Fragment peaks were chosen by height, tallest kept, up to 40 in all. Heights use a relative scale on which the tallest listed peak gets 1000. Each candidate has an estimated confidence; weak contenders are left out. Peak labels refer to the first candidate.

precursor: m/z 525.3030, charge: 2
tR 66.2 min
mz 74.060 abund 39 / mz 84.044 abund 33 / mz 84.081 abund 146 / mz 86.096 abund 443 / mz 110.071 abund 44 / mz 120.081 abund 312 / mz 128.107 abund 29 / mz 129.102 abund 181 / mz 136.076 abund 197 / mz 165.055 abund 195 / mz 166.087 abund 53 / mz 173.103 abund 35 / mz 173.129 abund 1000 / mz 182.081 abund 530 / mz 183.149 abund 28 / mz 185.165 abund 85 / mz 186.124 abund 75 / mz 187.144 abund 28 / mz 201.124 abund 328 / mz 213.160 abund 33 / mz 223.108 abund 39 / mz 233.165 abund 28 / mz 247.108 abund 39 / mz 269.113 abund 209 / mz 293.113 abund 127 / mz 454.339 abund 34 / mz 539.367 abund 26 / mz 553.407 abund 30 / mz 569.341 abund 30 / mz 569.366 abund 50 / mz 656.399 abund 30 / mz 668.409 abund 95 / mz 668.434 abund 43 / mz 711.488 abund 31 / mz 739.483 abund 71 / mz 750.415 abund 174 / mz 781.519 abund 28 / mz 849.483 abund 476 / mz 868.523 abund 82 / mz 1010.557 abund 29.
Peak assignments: y1 182.081, y6 750.415, y7 849.483, b2 201.124, b7 739.483, b8 868.523, y2-18 293.113, a2 173.129, a7 711.488, int. IV-28 185.165, int. IV 213.160, imm E-18 84.044, imm L/I 86.096, imm Y 136.076
Putative peptide: SIVGRLLEY (firm, 99%)
Mods: none | Molecular formula: C48H80N12O14 | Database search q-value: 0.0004 | Protein match: tRNA (32-2'-O)-methyltransferase regulator THADA (THADA, Q6YHU6) | Measured neutral mass: 1048.591 Da

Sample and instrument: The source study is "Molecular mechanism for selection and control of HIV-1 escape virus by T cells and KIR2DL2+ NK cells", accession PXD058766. Species listed for the study: Homo sapiens and Human immunodeficiency virus 1. Experimental condition: strain: CD4.221-C*12:02; material: B lymphoblastoid cells; treatment: HIV-1 NL4-3 PolV472A infection; genotype: virus Pol V472A mutant; time: 3 days post infection; extract: HLA class I peptides (W6/32 immunoprecipitation); fraction: even fraction pool. Peptides analyzed as is, no protease digest. These spectra were measured on Q Exactive HF.